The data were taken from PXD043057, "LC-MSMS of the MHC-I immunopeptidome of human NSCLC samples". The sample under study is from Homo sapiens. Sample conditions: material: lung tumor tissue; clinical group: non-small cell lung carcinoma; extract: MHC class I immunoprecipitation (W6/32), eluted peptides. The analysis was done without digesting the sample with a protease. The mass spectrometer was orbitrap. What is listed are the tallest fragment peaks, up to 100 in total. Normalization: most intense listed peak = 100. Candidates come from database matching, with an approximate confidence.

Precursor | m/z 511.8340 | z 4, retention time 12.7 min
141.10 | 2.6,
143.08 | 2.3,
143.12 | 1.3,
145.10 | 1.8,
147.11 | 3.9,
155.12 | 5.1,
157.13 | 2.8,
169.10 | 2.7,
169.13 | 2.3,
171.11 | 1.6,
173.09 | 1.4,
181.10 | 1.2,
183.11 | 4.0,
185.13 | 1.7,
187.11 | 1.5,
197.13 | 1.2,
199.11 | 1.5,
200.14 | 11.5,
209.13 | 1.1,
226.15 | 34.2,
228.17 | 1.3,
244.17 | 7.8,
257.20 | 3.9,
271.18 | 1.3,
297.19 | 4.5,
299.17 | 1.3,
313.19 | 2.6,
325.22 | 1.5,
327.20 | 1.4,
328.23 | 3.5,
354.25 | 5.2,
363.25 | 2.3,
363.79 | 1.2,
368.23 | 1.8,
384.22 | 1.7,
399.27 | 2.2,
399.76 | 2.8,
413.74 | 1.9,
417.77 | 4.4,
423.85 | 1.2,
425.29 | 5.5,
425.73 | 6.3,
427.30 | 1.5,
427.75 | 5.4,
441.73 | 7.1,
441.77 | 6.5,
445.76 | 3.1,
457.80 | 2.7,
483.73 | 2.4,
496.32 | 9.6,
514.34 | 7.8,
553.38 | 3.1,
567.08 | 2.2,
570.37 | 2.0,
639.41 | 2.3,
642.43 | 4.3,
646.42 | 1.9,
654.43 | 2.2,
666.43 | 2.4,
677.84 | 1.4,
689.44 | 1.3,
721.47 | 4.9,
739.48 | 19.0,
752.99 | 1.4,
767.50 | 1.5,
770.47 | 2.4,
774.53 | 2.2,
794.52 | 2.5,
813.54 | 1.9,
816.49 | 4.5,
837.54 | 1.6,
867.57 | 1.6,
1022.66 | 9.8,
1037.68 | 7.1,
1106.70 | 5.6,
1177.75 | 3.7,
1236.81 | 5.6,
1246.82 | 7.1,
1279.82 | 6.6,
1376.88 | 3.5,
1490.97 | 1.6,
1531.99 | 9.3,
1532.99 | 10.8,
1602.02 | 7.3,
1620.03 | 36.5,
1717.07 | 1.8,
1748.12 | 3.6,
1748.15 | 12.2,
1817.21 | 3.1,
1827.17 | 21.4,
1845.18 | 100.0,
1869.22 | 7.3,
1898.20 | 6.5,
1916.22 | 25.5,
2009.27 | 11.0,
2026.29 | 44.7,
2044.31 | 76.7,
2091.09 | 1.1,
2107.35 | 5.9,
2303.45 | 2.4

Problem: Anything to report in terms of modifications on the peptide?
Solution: Nope.

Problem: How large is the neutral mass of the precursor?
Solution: The value is 2043.307 Da, the product of (m/z − 1.00728) and 4.

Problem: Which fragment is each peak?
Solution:
147.11 y1 +K
244.17 y2 +P
514.34 y5 +AAK
642.43 y6 +K
739.48 y7 +P
867.57 y8 +K
1037.68 y10 +AV
1236.81 y12 +AK
1532.99 y15 +PAK
1620.03 y16 +S
1748.12 y17 +K
1845.18 y18 +P
1916.22 y19 +A
639.41 y19^3
200.14 b2 +KA
297.19 b3 +P
425.29 b4 +K
1177.75 b12
1602.02 b16
1898.20 b19 +AKP
226.15 y2-H2O
354.25 y3-H2O
1827.17 y18-H2O
183.11 b2-NH3
1022.66 precursor^2
2044.31 precursor
141.10 int(AP-CO)
143.08 int(AA)
143.12 int(AV-CO)
169.10 int(AP)
171.11 int(AV)
228.17 int(VK)
271.18 int(AKA)
313.19 int(PKS)
325.22 int(VKP)
328.23 int(KAK)
368.23 int(PAKA)
384.22 int(APKS)
399.27 int(AKAK)
427.30 int(KAVK)
496.32 int(PAKAK)

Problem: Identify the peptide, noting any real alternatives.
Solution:
#1 KAPKSPAKAKAVKPKAAKPK: confident, 99%